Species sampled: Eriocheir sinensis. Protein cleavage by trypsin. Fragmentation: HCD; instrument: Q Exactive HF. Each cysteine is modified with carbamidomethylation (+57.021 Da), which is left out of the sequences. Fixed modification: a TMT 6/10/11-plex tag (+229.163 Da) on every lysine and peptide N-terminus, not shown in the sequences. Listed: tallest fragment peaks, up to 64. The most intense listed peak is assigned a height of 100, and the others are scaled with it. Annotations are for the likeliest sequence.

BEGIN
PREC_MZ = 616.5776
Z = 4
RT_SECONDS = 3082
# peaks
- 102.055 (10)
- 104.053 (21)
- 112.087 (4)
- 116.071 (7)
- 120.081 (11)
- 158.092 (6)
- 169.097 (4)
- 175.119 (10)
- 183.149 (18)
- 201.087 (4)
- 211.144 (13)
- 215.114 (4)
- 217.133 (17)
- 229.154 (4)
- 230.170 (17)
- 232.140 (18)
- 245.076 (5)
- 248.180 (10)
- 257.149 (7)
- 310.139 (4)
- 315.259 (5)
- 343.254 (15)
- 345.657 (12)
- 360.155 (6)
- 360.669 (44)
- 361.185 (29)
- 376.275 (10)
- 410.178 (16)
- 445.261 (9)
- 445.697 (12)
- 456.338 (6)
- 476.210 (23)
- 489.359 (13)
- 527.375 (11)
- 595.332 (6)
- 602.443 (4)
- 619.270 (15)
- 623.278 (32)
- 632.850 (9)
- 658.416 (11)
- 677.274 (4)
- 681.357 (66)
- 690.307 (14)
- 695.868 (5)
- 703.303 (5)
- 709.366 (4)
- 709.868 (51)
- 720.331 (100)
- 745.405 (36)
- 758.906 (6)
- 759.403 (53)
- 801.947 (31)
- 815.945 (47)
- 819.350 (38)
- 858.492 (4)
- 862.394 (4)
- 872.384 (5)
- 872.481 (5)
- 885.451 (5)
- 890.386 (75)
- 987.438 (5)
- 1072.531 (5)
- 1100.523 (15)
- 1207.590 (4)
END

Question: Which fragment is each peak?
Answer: y(1) +R 175.119, y(2) +G 232.140, y(3) +E 361.185, y(4) +D 476.210, y(5) +F 623.278, y(6) +P 720.331, y(6)^2+ 360.669, b(1) +I 343.254, b(2) +L 456.338, b(3) +A 527.375, b(4) +M 658.416, b(8)^2+ 595.332, b(10)^2+ +GN[Deamidated] 681.357, b(11)^2+ +G 709.868, b(12)^2+ +V 759.403, b(13)^2+ +L 815.945, b(14)^2+ +I 872.481, y(1)-NH3 158.092, y(2)-NH3 215.114, y(6)-NH3 703.303, a(1) 315.259, int(IP-CO) 183.149, int(IP) 211.144, int(DE) 245.076, int(PFD) 360.155, imm E 102.055, imm M 104.053, imm R-NH3 112.087, imm F 120.081, cleaved tag 230.170

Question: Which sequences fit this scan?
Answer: ILAMPYRDGN[Deamidated]GVLIPFDEGR, highly likely, 95%

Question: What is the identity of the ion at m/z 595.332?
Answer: m/z 595.332 is assigned as b(8)^2+, that is, the first 8 residues (ILAMPYRD), charge 2+.

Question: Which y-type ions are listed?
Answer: y1, y2, y3, y4, y5 and y6.

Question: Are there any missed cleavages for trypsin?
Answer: The missed-cleavage count is 1, with no cut after R7.

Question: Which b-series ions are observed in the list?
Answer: b1, b2, b3, b4, b8, b10, b11, b12, b13 and b14.